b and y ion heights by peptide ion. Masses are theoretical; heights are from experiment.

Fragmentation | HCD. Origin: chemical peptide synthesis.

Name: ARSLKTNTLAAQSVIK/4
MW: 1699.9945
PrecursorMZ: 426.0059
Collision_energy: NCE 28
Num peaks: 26
147.11 79 y1
180.14 2 y3^2
186.12 4 b5^3
228.15 8 b2
260.20 65 y2
287.68 2 y5^2
291.50 9 b8^3
323.20 5 y6^2
329.21 4 b6^2
359.27 18 y3
376.56 4 b11^3
386.23 20 b7^2
419.24 25 b12^3
436.75 99 b8^2
446.30 100 y4
481.28 4 b14^3
493.29 35 b9^2
528.81 39 b10^2
556.36 25 b5
564.33 25 b11^2
574.36 43 y5
628.36 22 b12^2
645.39 35 y6
657.40 5 b6
716.43 49 y7
771.45 6 b7

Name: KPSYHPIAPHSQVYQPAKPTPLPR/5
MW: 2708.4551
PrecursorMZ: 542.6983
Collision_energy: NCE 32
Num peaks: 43
157.10 3 b3^2
175.12 8 y1
226.15 6 b2
241.66 10 y4^2
272.17 7 y2
307.16 7 b5^2
340.71 26 y6^2
376.87 4 b10^3
385.26 1 y3
404.76 11 y7^2
405.88 3 b11^3
412.23 3 b7^2
447.75 6 b8^2
448.57 11 b12^3
476.25 11 b4
481.59 17 b13^3
482.31 61 y4
488.80 21 y9^2
496.27 3 b9^2
535.94 12 b14^3
564.80 4 b10^2
573.65 8 y15^3
578.63 12 b15^3
583.36 11 y5
606.00 8 y16^3
613.31 22 b5
629.68 7 y17^3
634.36 8 y11^2
667.37 4 y18^3
672.35 10 b12^2
680.41 100 y6
683.90 10 y12^2
699.72 11 y19^3
721.88 14 b13^2
791.44 8 y14^2
803.41 19 b14^2
808.50 7 y7
823.45 1 b7
867.44 12 b15^2
894.48 3 b8
908.50 4 y16^2
951.49 3 b17^2
976.59 10 y9

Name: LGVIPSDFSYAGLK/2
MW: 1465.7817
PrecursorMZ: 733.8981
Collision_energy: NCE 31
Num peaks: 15
147.11 1 y1
171.11 8 b2
270.18 75 b3
317.22 3 y3
383.27 4 b4
388.26 6 y4
542.77 27 y10^2
551.32 4 y5
599.31 4 y11^2
638.35 4 y6
785.42 7 y7
900.45 5 y8
987.48 10 y9
1084.53 100 y10
1197.61 6 y11

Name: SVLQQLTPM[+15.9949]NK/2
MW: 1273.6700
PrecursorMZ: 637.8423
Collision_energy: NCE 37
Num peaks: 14
147.11 5 y1
187.11 48 b2
261.16 21 y2
300.19 10 b3
408.19 10 y3
424.22 6 y7^2
428.25 3 b4
505.24 100 y4
556.31 2 b5
606.29 24 y5
719.38 12 y6
847.43 10 y7
975.49 3 y8
1088.58 2 y9

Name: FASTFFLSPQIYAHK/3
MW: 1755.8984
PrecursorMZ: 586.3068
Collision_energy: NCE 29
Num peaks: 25
147.11 6 y1
219.11 63 b2
284.17 12 y2
306.14 9 b3
355.21 12 y3
407.19 3 b4
428.74 72 y7^2
472.25 27 y8^2
518.27 27 y4
528.80 11 y9^2
554.26 7 b5
602.33 19 y10^2
631.36 20 y5
675.86 23 y11^2
701.33 7 b6
726.39 7 y12^2
759.41 11 y6
769.90 29 y13^2
805.42 9 y14^2
814.41 3 b7
856.47 100 y7
943.50 76 y8
1056.58 33 y9
1203.65 15 y10
1350.72 2 y11

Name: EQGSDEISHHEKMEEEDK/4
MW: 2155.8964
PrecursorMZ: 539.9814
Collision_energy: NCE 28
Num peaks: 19
147.11 8 y1
258.11 4 b2
262.14 11 y2
466.87 7 y11^3
504.56 9 y12^3
519.23 4 y8^2
520.22 1 y4
547.58 11 y13^3
585.92 20 y14^3
587.76 7 y9^2
614.93 19 y15^3
633.94 100 y16^3
656.29 7 y10^2
699.80 20 y11^2
756.34 13 y12^2
780.31 5 y6
820.86 8 y13^2
878.38 12 y14^2
908.40 2 y7

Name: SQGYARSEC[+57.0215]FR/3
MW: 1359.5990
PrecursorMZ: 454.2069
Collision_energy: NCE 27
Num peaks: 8
216.10 8 b2
427.70 1 y6^2
463.22 6 y7^2
482.22 2 y3
544.75 6 y8^2
573.26 100 y9^2
637.29 4 y10^2
698.29 2 y5